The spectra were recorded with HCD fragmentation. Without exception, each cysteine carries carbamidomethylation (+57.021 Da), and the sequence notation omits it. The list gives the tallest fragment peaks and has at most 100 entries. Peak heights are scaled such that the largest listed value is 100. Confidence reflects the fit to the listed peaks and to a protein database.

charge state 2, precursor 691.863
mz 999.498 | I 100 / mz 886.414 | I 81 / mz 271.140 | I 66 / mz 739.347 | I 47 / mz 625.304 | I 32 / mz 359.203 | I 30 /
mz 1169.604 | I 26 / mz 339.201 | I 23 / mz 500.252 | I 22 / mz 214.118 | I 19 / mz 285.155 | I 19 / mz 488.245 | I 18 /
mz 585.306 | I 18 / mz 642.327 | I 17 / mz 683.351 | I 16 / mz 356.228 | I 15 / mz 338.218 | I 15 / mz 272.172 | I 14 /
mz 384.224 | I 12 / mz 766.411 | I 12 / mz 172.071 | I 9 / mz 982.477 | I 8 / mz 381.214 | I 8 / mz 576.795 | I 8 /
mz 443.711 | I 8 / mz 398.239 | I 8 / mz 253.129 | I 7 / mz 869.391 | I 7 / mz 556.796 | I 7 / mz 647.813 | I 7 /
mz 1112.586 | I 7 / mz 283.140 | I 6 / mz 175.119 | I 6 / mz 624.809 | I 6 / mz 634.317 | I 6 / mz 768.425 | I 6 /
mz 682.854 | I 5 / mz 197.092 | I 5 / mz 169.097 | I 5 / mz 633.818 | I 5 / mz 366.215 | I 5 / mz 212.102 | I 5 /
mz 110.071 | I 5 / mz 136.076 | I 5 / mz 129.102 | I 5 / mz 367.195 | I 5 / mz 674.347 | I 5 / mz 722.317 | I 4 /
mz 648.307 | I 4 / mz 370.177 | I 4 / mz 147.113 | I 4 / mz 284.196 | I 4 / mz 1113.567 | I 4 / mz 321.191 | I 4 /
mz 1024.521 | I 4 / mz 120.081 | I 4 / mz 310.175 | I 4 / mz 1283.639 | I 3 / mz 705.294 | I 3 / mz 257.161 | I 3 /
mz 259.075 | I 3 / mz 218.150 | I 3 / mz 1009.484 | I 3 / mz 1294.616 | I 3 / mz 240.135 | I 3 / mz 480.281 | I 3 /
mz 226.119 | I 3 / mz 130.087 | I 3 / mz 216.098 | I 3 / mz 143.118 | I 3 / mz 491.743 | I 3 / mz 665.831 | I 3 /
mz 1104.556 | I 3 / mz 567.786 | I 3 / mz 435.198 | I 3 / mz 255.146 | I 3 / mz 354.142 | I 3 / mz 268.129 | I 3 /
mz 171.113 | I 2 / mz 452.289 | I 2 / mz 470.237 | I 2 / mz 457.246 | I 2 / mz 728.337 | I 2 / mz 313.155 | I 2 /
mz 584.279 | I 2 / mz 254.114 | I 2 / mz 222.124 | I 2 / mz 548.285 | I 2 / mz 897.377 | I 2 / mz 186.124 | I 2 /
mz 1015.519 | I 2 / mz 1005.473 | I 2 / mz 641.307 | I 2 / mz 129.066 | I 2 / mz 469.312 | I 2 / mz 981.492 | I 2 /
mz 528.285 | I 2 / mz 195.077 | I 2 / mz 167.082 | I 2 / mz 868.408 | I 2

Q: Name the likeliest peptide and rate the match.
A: VNGILFNHESPR
How sure: 99%

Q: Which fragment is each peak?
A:
y8: 999.50
y7: 886.41
b3: 271.14
y6: 739.35
y5: 625.30
y3: 359.20
y10: 1169.60
y8 2+: 500.25
b2: 214.12
internal NGI: 285.16
y4: 488.25
y10 2+: 585.31
y11 2+: 642.33
precursor-NH3 2+: 683.35
a4: 356.23
y2: 272.17
b4: 384.22
internal NG: 172.07
y8-NH3: 982.48
y10-NH3 2+: 576.80
y7 2+: 443.71
internal NGIL: 398.24
b3-H2O: 253.13
y7-NH3: 869.39
y9 2+: 556.80
y9: 1112.59
y1: 175.12
y11-NH3 2+ isotope: 634.32
precursor-H2O 2+: 682.85
b2-NH3: 197.09
y11-NH3 2+: 633.82
b4-H2O: 366.22
immonium H: 110.07
b4-NH3: 367.20
y6-NH3: 722.32
y6 2+: 370.18
internal GIL: 284.20
b9: 1024.52
immonium F: 120.08
y11: 1283.64
b5-NH3: 480.28
internal GI-CO: 143.12
y8-NH3 2+: 491.74
y7-NH3 2+: 435.20
y2-NH3: 255.15
internal HES: 354.14
internal GI: 171.11
y4-H2O: 470.24
b3-NH3: 254.11
y9-NH3 2+: 548.29
a2: 186.12
y8-H2O: 981.49
y7-H2O: 868.41

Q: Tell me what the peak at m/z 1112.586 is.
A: That peak, m/z 1112.586, is y9: the last 9 residues (ILFNHESPR), charge 1+.

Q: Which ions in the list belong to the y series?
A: y1, y2, y3, y4, y5, y6, y7, y8, y9, y10 and y11.

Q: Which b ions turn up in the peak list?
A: b2, b3, b4 and b9.

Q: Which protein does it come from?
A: GDP-mannose 4,6 dehydratase (GMDS, O60547), residues 202 to 213.